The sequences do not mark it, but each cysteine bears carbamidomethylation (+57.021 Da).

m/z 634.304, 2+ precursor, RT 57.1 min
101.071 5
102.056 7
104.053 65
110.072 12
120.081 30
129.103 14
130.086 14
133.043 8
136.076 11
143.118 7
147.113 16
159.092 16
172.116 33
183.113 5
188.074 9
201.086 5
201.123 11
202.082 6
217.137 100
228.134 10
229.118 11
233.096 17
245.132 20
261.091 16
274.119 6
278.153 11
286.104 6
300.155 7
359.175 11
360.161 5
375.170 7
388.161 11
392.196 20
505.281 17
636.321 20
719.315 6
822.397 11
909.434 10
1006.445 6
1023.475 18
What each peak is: y1 (147.113) | y2 (278.153) | y3 (392.196) | y4 (505.281) | y5 (636.321) | y6 (822.397) | y7 (909.434) | y8 (1023.475) | b2 (245.132) | b3 (359.175) | y1-H2O (129.103) | y1-NH3 (130.086) | y3-NH3 (375.170) | y8-NH3 (1006.445) | a2 (217.137) | internal NS (202.082) | internal LN (228.134) | internal SW (274.119) | internal NSW (388.161) | imm M (104.053) | imm W (159.092)
Match: MLNSWMLNMK, probability 99%
Molecular formula: C55H90N14O14S3
Calculated monoisotopic mass: 1266.5923 Da
Matched intensity: 66%
Bond coverage: 8 of 9
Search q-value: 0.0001
Observed mass: 1266.593 Da

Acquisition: The proteins were cleaved with trypsin. The peptide ions were fragmented by HCD.